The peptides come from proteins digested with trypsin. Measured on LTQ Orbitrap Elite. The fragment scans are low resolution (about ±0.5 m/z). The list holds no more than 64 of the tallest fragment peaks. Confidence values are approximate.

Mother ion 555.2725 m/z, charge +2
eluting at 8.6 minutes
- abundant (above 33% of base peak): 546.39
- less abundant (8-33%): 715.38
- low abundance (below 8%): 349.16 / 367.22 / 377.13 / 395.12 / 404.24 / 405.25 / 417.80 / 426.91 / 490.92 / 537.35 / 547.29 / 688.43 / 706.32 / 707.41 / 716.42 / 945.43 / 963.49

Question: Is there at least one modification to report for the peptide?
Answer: No reportable modification.

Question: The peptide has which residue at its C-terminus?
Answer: Lysine [K].

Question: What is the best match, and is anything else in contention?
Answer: EGAHPVDWAK (confidence 0.99)

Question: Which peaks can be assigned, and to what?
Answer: 404.24: y3 +WAK | 715.38: y6 +PVD | 426.91: y7 2+ +H | 490.92: y9 2+ +GA | 395.12: b4 | 706.32: b7 +PVD | 349.16: y6-H2O 2+ | 377.13: b4-H2O | 688.43: b7-H2O | 945.43: b9-H2O | 367.22: a4 | 546.39: parent-H2O 2+ | 405.25: y3 M+1 | 707.41: b7 M+1 | 716.42: y6 M+1

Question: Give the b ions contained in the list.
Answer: b4 and b7.

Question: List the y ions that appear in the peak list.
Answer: y3, y6, y7 and y9.

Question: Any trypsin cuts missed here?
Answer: None.

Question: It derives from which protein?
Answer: Kinteoplast poly(A) polymerase complex 1 subunit (Tb11.01.7510, Q381K1), residues 374 to 383.